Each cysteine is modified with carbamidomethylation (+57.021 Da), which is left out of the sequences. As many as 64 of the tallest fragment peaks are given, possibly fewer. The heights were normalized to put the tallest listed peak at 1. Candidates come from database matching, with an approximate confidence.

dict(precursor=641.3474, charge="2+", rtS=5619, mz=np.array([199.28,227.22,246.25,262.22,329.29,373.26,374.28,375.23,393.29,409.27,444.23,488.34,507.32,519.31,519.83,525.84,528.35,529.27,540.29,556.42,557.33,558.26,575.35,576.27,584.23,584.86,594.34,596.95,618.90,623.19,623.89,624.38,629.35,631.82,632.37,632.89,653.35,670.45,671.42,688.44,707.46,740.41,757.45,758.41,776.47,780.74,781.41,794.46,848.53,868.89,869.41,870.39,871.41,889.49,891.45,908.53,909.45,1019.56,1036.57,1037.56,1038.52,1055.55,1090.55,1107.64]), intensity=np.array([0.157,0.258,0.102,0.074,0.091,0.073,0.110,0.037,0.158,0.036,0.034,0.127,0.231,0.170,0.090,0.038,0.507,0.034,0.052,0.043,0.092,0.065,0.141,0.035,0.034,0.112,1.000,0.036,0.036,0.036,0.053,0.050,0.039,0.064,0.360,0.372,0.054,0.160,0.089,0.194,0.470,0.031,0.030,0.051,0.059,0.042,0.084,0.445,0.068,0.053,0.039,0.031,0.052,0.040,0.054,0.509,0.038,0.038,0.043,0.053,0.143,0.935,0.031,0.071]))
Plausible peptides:
  ILFNSISNFAR (confidence 99%)
Modifications: none; Molecular formula: C59H92N16O16; Theoretical neutral mass: 1280.6877 Da; Mass error: -5.8 ppm; Bonds covered: 10 of 10; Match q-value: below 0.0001; Organism: Prymnesium parvum; Order not shown by the fragments: none
Peak assignments: 199.28 -> a2, 227.22 -> b2, 246.25 -> y2, 374.28 -> b3, 393.29 -> y3, 488.34 -> b4, 507.32 -> y4, 519.31 -> y9-H2O(2+), 528.35 -> y9(2+), 557.33 -> b5-H2O, 575.35 -> b5, 584.86 -> y10(2+), 594.34 -> y5, 632.37 -> prec-H2O(2+), 670.45 -> b6-H2O, 688.44 -> b6, 707.46 -> y6, 757.45 -> b7-H2O, 758.41 -> b7-NH3, 776.47 -> y7-H2O, 794.46 -> y7, 889.49 -> b8, 891.45 -> y8-NH3, 908.53 -> y8, 909.45 -> y8 M+1, 1019.56 -> b9-NH3, 1036.57 -> b9, 1037.56 -> y9-H2O, 1038.52 -> y9-NH3, 1055.55 -> y9, 1090.55 -> b10-NH3, 1107.64 -> b10

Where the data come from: The sample originates from Prymnesium parvum. Sample details: strain: 12B1; material: lyophilized cell pellet; extract: tryptic peptides (urea/SDS lysate). Digestion enzyme: trypsin. The measurements used Orbitrap Fusion as the mass spectrometer and CID for fragmentation. MS2 resolution: low (0.5 m/z tolerance).